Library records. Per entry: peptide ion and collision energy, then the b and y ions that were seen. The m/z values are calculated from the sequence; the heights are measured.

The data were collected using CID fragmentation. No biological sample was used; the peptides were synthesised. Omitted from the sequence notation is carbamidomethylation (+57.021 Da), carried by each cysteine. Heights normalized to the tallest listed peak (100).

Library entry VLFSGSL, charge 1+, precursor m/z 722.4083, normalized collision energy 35
213.160 / 4 (b2)
219.134 / 2 (y2)
276.155 / 2 (y3)
360.228 / 13 (b3)
363.187 / 24 (y4)
447.260 / 25 (b4)
504.282 / 43 (b5)
510.256 / 100 (y5)
591.314 / 84 (b6)
623.340 / 5 (y6)

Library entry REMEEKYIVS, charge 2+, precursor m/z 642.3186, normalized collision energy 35
205.118 / 3 (y2)
286.151 / 3 (b2)
402.189 / 3 (b6^2+)
417.191 / 10 (b3)
481.266 / 2 (y4)
483.721 / 27 (b7^2+)
540.263 / 81 (b8^2+)
546.234 / 27 (b4)
589.797 / 100 (b9^2+)
609.361 / 5 (y5)
675.277 / 44 (b5)
738.403 / 3 (y6)
803.372 / 36 (b6)
966.435 / 15 (b7)
1079.519 / 12 (b8)

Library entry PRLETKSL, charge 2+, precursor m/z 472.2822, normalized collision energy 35
219.134 / 29 (y2)
254.161 / 6 (b2)
299.171 / 1 (b5^2+)
345.705 / 2 (y6^2+)
347.229 / 4 (y3)
363.219 / 40 (b6^2+)
367.245 / 3 (b3)
406.735 / 100 (b7^2+)
423.756 / 2 (y7^2+)
448.277 / 15 (y4)
496.288 / 30 (b4)
597.336 / 26 (b5)
690.403 / 4 (y6)
725.430 / 93 (b6)
812.462 / 2 (b7)

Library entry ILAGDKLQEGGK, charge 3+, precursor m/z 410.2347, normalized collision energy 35
227.175 / 11 (b2)
466.246 / 6 (y9^2+)
501.764 / 100 (y10^2+)
558.306 / 7 (y11^2+)

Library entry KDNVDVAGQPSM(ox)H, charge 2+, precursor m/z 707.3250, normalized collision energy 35
244.129 / 4 (b2)
303.112 / 3 (y2)
336.172 / 1 (b6^2+)
336.642 / 2 (y6^2+)
358.172 / 2 (b3)
371.690 / 2 (b7^2+)
400.201 / 4 (b8^2+)
457.241 / 10 (b4)
464.230 / 4 (b9^2+)
479.208 / 4 (y9^2+)
487.197 / 100 (y4)
556.273 / 3 (b11^2+)
572.267 / 24 (b5)
585.764 / 12 (y11^2+)
615.255 / 1 (y5)
629.790 / 24 (b12^2+)
643.278 / 52 (y12^2+)
671.336 / 39 (b6)
672.277 / 55 (y6)
742.373 / 24 (b7)
743.314 / 60 (y7)
799.394 / 5 (b8)
842.383 / 23 (y8)
927.453 / 81 (b9)
957.409 / 18 (y9)
1056.478 / 2 (y10)
1170.521 / 6 (y11)
1258.573 / 27 (b12)
1285.548 / 12 (y12)

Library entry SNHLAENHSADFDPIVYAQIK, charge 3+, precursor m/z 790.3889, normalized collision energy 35
339.141 / 5 (b3)
388.255 / 1 (y3)
452.225 / 11 (b4)
459.293 / 5 (y4)
466.284 / 18 (y8^2+)
495.723 / 7 (b9^2+)
523.262 / 5 (b5)
531.242 / 6 (b10^2+)
588.755 / 15 (b11^2+)
622.356 / 16 (y5)
652.305 / 4 (b6)
654.845 / 2 (y11^2+)
662.289 / 17 (b12^2+)
719.803 / 100 (b13^2+)
721.424 / 20 (y6)
766.348 / 3 (b7)
768.329 / 6 (b14^2+)
802.409 / 4 (y14^2+)
824.871 / 15 (b15^2+)
834.508 / 6 (y7)
859.431 / 9 (y15^2+)
874.405 / 18 (b16^2+)
903.407 / 3 (b8)
923.952 / 6 (y16^2+)
931.561 / 80 (y8)
955.937 / 7 (b17^2+)
959.471 / 33 (y17^2+)
991.456 / 5 (b18^2+)
1016.013 / 23 (y18^2+)
1046.588 / 19 (y9)
1055.485 / 6 (b19^2+)
1084.542 / 9 (y19^2+)
1112.027 / 5 (b20^2+)
1176.503 / 2 (b11)
1193.656 / 13 (y10)
1308.683 / 7 (y11)
1323.571 / 2 (b12)
1379.721 / 6 (y12)
1438.598 / 8 (b13)
1466.753 / 3 (y13)

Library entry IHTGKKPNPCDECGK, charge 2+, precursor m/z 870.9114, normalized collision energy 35
251.150 / 10 (b2)
352.198 / 12 (b3)
364.165 / 12 (y3)
409.219 / 4 (b4)
493.208 / 50 (y4)
537.314 / 25 (b5)
538.710 / 8 (y9^2+)
608.234 / 8 (y5)
665.409 / 52 (b6)
666.805 / 19 (y11^2+)
689.333 / 6 (b12^2+)
695.316 / 2 (y12^2+)
745.840 / 29 (y13^2+)
762.462 / 4 (b7)
797.859 / 31 (b14^2+)
814.369 / 8 (y14^2+)
865.318 / 21 (y7)
876.505 / 6 (b8)
979.361 / 8 (y8)
1076.414 / 100 (y9)
1133.588 / 4 (b10)
1204.509 / 35 (y10)
1248.615 / 42 (b11)
1332.604 / 12 (y11)
1377.658 / 12 (b12)
1389.625 / 13 (y12)
1490.673 / 35 (y13)
1627.732 / 4 (y14)